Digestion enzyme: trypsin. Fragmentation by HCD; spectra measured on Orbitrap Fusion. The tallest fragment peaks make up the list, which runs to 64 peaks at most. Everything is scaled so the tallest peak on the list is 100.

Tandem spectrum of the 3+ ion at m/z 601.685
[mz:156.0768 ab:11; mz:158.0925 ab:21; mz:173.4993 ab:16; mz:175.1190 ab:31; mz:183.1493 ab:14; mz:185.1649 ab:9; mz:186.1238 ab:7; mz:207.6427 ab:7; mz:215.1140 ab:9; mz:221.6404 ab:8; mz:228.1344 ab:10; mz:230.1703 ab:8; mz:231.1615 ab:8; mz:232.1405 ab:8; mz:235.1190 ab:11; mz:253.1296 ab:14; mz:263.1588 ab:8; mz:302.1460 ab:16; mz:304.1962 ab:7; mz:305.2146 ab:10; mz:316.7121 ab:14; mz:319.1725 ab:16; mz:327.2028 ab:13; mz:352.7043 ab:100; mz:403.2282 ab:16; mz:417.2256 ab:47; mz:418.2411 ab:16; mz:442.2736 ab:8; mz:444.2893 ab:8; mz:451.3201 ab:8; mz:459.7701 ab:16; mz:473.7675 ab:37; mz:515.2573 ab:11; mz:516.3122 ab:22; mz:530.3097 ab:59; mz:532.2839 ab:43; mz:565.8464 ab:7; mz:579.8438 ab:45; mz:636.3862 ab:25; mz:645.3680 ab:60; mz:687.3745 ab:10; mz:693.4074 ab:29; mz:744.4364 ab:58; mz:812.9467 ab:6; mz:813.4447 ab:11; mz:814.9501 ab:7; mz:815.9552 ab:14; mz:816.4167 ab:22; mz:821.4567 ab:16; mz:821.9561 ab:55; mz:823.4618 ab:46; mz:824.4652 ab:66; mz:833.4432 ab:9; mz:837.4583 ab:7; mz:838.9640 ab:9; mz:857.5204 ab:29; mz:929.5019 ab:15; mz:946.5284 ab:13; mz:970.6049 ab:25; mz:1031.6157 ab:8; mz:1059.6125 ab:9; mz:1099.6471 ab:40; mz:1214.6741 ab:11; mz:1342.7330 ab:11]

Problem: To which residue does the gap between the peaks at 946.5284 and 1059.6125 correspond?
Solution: The gap equals 113.0841 and corresponds to leucine or isoleucine (L/I), which has a residue mass of 113.0841.

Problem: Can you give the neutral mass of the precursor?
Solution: Multiplying (m/z − 1.00728) by 3 gives a neutral mass of 1802.033 Da.

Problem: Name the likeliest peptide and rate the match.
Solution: [+304.2071]-RQDELIVLNVSGR (firm)

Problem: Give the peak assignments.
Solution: 158.0925 [y1-17], 175.1190 [y1], 215.1140 [y2-17], 228.1344 [int. LN], 231.1615 [b1^2], 232.1405 [y2], 302.1460 [y3-17], 305.2146 [intact tag], 319.1725 [y3], 327.2028 [int. VLN], 352.7043 [b3^2], 417.2256 [b4^2], 418.2411 [y4], 473.7675 [b5^2], 515.2573 [y5-17], 530.3097 [b6^2], 532.2839 [y5], 579.8438 [b7^2], 636.3862 [b8^2], 645.3680 [y6], 687.3745 [b3-17], 693.4074 [b9^2], 744.4364 [y7], 816.4167 [b4-17], 833.4432 [b4], 857.5204 [y8], 929.5019 [b5-17], 946.5284 [b5], 970.6049 [y9], 1031.6157 [a6], 1059.6125 [b6], 1099.6471 [y10], 1214.6741 [y11], 1342.7330 [y12]

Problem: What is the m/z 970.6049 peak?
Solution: The peak at m/z 970.6049 is the ion y9, which here means the last 9 residues (LIVLNVSGR), charge 1+.

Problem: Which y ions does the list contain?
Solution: y1, y2, y3, y4, y5, y6, y7, y8, y9, y10, y11 and y12.